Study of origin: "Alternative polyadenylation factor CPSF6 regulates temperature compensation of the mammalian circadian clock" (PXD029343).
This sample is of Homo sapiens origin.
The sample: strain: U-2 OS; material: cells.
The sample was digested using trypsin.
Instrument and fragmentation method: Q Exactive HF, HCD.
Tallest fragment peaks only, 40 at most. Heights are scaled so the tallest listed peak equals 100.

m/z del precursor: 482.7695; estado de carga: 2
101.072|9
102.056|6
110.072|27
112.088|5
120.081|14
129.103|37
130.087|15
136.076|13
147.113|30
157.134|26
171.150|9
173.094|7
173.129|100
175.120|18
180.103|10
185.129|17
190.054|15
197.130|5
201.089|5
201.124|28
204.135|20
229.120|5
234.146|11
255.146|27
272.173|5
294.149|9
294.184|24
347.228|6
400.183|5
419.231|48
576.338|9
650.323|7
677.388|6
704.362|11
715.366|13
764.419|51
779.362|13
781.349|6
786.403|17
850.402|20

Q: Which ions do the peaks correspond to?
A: 129.103 is y1-H2O | 130.087 is y1-NH3 | 147.113 is y1 | 173.129 is a2 | 201.124 is b2 | 234.146 is y2 | 347.228 is y3 | 576.338 is y6 | 677.388 is y7 | 764.419 is y8

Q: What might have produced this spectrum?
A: TVSTGTALSK
Conf.: confident, 99%
Runners-up: n/a

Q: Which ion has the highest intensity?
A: Peak at m/z 173.129, assigned a2: the first 2 residues (TV), charge 1+, minus CO.

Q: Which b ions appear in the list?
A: b2.

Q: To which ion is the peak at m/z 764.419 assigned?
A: The annotation at m/z 764.419 is y8, which stands for the last 8 residues (STGTALSK), charge 1+.